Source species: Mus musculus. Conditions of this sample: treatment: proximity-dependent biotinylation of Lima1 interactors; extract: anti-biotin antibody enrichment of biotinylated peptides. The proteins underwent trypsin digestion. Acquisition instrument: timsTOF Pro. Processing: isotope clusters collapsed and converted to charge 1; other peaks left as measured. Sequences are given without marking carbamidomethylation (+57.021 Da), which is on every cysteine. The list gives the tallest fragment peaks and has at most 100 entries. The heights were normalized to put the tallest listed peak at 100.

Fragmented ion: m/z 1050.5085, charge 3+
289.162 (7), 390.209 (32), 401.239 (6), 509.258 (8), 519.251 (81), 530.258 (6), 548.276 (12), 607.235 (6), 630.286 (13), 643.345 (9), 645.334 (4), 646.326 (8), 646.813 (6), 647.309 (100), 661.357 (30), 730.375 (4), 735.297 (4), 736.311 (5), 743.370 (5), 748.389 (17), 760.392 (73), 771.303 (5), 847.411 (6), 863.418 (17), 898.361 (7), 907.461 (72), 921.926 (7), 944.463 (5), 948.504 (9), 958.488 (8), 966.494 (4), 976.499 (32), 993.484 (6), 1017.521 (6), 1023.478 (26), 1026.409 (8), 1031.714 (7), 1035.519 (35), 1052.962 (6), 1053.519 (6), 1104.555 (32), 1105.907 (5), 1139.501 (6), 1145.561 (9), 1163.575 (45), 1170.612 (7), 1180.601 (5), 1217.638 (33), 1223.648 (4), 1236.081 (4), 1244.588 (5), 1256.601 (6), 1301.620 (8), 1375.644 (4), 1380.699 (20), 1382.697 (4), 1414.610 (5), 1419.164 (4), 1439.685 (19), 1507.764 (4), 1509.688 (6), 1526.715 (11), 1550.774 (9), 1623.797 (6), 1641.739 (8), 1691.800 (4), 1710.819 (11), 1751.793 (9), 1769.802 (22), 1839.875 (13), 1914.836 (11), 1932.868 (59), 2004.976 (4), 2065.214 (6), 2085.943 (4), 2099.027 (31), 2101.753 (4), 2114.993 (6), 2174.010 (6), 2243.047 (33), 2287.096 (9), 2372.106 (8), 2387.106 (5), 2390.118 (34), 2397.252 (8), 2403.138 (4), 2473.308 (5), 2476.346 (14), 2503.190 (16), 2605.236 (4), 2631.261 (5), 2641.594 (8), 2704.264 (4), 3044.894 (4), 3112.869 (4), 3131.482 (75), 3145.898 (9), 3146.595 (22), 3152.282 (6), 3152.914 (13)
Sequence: SLLSM[Oxidation]LSDLQIYQDSFEQQFLQETNR (prob. 0.99)
Calculated monoisotopic mass: 3148.5023 Da
Precursor mass error: +0.4 ppm
Share of listed intensity explained: 71%
Bond coverage: 21 of 25
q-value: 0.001
Protein: Cullin-4B (Cul4b, A2A432)
Ions assigned: 289.162 = y2, 390.209 = y3, 401.239 = b4, 509.258 = y8-H2O++, 519.251 = y4, 530.258 = b5-H2O, 548.276 = b5, 630.286 = y5-NH3, 643.345 = b6-H2O, 646.813 = y10++, 647.309 = y5, 661.357 = b6, 730.375 = b7-H2O, 743.370 = y6-NH3, 748.389 = b7, 760.392 = y6, 863.418 = b8, 907.461 = y7, 948.504 = a9, 958.488 = b9-H2O, 976.499 = b9, 1023.478 = y16++, 1035.519 = y8, 1104.555 = b10, 1145.561 = y9-H2O, 1163.575 = y9, 1217.638 = b11, 1236.081 = y20-H2O++, 1301.620 = y21++, 1380.699 = b12, 1439.685 = y11, 1509.688 = y12-NH3, 1526.715 = y12, 1623.797 = b14, 1641.739 = y13, 1710.819 = b15, 1751.793 = y14-H2O, 1769.802 = y14, 1839.875 = b16-H2O, 1932.868 = y15, 2114.993 = b18, 2174.010 = y17, 2243.047 = b19, 2287.096 = y18, 2372.106 = b20-H2O, 2390.118 = b20, 2503.190 = b21, 2631.261 = b22